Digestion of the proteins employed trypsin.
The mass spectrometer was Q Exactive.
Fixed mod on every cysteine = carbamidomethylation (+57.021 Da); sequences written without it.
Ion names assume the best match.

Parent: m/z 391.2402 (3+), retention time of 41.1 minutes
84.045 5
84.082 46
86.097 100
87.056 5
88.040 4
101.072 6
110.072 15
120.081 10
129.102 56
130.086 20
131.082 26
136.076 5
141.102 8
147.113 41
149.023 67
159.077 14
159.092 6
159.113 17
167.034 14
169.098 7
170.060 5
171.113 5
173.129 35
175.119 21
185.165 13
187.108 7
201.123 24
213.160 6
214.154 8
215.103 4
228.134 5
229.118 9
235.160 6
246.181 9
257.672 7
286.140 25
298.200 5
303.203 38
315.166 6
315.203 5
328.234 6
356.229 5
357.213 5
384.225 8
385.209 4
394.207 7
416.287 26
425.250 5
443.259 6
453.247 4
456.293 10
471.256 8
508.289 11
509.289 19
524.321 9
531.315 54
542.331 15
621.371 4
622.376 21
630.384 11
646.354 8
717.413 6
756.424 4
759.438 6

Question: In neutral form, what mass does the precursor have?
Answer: In daltons, 1170.699, from (m/z − 1.00728) × 3.

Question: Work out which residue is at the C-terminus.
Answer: It is lysine (K).

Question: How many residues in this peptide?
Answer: It contains 12 residues.

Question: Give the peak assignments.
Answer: 147.113 y1; 246.181 y2; 303.203 y3; 416.287 y4; 531.315 y5; 630.384 y6; 717.413 y7; 542.331 b6; 756.424 b8; 129.102 y1-H2O; 130.086 y1-NH3; 524.321 b6-H2O; 228.134 int GGL; 286.140 int DIG; 315.166 int GGLS; 356.229 int KGGL; 357.213 int GLSV; 385.209 int VDIG; 84.082 Imm-K-NH3; 86.097 Imm-L/I; 88.040 Imm-D

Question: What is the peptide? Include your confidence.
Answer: {"VKGGLSVDIGVK": "99%"}

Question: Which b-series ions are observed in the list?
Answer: b6 and b8.

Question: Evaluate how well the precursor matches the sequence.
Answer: The error is +1.3 ppm, given a calculated m/z of 391.2397.